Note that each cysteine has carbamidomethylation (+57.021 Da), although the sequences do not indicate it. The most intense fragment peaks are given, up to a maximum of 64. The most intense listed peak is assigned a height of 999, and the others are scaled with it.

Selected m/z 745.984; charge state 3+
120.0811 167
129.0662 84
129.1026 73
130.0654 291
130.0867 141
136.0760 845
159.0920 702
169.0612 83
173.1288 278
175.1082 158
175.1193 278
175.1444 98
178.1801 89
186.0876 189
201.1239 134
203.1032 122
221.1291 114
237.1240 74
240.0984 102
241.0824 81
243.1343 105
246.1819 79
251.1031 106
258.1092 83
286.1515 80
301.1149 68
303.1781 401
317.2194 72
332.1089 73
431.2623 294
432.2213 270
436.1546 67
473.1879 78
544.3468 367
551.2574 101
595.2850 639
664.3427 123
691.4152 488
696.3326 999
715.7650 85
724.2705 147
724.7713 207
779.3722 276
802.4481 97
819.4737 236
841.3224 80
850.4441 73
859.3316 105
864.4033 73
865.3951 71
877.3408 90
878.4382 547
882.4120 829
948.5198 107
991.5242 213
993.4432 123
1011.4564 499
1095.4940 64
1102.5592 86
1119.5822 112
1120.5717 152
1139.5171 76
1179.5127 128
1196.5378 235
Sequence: TTN(+0.98)DLEDSYGQEWTYEQR (highly likely, 90%)
PTMs: deamidation on N3; Formula: C95H134N24O39; Share of listed intensity explained: 56%; Cleavages seen: 11 of 17; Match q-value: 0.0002; Neutral mass: 2234.930 Da; Order not shown by the fragments: N3-S8
Peaks accounted for: 136.0760: immonium Y | 159.0920: immonium W | 175.1082: a2+ | 175.1193: y1+ | 186.0876: internal-GQ | 203.1032: b2+ | 240.0984: internal-QE-H2O | 243.1343: internal-LE | 251.1031: internal-SY | 258.1092: internal-QE | 286.1515: y2-NH3+ | 303.1781: y2+ | 332.1089: internal-TN(+0.98)D | 432.2213: y3+ | 473.1879: internal-N(+0.98)DLE | 595.2850: y4+ | 696.3326: y5+ | 859.3316: b8-H2O+ | 864.4033: y6-H2O+ | 877.3408: b8+ | 882.4120: y6+ | 993.4432: y7-H2O+ | 1011.4564: y7+ | 1139.5171: y8+ | 1179.5127: y9-NH3+ | 1196.5378: y9+

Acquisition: Proteins reduced (DTT), alkylated (iodoacetamide), trypsin digested twice, desalted on C18/HLB; intact glycopeptides enriched by Oasis MAX and/or ZIC-HILIC in different orders; some treated with exoglycosidases; LC-MS/MS on Orbitrap Fusion Lumos with stepped collision energy. Enzymatic digestion was performed using trypsin. Fragmentation by HCD; spectra measured on Orbitrap Fusion Lumos.